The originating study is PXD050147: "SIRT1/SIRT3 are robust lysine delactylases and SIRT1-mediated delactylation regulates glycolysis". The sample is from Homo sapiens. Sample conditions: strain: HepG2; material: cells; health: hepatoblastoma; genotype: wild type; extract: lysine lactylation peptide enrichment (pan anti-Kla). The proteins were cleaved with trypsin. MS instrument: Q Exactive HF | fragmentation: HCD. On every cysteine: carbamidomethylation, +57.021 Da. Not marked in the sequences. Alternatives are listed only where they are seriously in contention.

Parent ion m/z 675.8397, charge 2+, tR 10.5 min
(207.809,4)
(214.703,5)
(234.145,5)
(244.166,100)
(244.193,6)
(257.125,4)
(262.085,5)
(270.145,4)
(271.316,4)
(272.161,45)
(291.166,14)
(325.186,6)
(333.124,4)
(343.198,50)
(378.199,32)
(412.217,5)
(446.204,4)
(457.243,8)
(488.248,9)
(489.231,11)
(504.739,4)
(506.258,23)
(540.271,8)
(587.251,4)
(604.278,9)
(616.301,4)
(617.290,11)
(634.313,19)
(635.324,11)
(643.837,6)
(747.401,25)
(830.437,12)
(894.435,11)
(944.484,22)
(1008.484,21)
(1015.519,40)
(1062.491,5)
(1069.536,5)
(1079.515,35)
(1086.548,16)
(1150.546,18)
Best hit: K(+72.02)AANM(+15.99)LQQSGSK
Confidence: 0.90
Other contenders: none found
Modifications: lactylation on K1 and oxidation on M5; Calculated monoisotopic mass: 1349.6609 Da; Precursor error: +2.9 ppm; Intensity explained: 92%; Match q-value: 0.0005; From protein: ATP-dependent DNA helicase Q1 (RECQL, P46063); Species: Homo sapiens; Observed mass: 1349.665 Da
Fragment matches:
(207.809,4) = none
(214.703,5) = none
(234.145,5) = y2
(244.166,100) = a2
(244.193,6) = none
(257.125,4) = int. QQ
(262.085,5) = int. NM(+15.99)
(270.145,4) = none
(271.316,4) = none
(272.161,45) = b2
(291.166,14) = y3
(325.186,6) = b3-H2O
(333.124,4) = int. ANM(+15.99)
(343.198,50) = b3
(378.199,32) = y4
(412.217,5) = none
(446.204,4) = int. ANM(+15.99)L
(457.243,8) = b4
(488.248,9) = y5-H2O
(489.231,11) = y5-NH3
(504.739,4) = y9(2+)
(506.258,23) = y5
(540.271,8) = none
(587.251,4) = b5-NH3
(604.278,9) = b5
(616.301,4) = y6-H2O
(617.290,11) = y6-NH3
(634.313,19) = y6
(635.324,11) = none
(643.837,6) = prec-CH4SO(2+)
(747.401,25) = y7
(830.437,12) = y8-CH4SO
(894.435,11) = y8
(944.484,22) = y9-CH4SO
(1008.484,21) = y9
(1015.519,40) = y10-CH4SO
(1062.491,5) = y10-NH3
(1069.536,5) = none
(1079.515,35) = y10
(1086.548,16) = y11-CH4SO
(1150.546,18) = y11